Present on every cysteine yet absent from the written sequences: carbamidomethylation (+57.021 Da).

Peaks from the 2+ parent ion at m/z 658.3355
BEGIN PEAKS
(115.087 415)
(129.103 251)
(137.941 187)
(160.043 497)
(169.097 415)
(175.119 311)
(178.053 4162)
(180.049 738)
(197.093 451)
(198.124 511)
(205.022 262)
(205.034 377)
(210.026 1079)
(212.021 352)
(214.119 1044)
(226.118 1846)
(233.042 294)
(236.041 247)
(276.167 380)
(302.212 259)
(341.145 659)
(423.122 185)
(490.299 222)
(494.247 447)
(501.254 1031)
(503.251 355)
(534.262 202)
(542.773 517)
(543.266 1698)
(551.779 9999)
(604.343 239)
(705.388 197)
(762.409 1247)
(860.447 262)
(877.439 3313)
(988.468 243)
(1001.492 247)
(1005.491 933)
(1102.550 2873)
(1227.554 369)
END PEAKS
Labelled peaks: 175.119: y1 +R | 276.167: y2 +T | 490.299: y4 +TL | 604.343: y5 +N | 705.388: y6 +T | 762.409: y7 +G | 877.439: y8 +D | 1005.491: y9 +Q | 503.251: y9(2+) | 1102.550: y10 +P | 551.779: y10(2+) | 214.119: b2 +VN | 988.468: y9-17 | 494.247: y9-18(2+) | 542.773: y10-18(2+) | 543.266: y10-17(2+) | 197.093: b2-17 | 198.124: internal PQ-28 | 226.118: internal PQ | 341.145: internal PQD
First choice: VNPQDGTNTLTR
Reliability: confident, 99%
Elemental formula: C53H90N18O21
Calculated monoisotopic mass: 1314.6528 Da
Precursor error: +2.8 ppm
Explained intensity: 70%
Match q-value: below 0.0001
Protein match: Histone-lysine N-methyltransferase EHMT1 (EHMT1, Q9H9B1)
Protein positions: 79-90
Residues whose order the peaks leave open: V1-N2, T9-L10

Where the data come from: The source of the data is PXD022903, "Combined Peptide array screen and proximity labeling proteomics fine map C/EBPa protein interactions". Origin (species): Homo sapiens. Sample conditions: strain: NB4; material: cells; extract: neutravidin pulldown of biotinylated proteins; method: BioID, label-free DDA, Q Exactive HF-X. Proteolytic enzyme: trypsin. The data were collected using HCD fragmentation.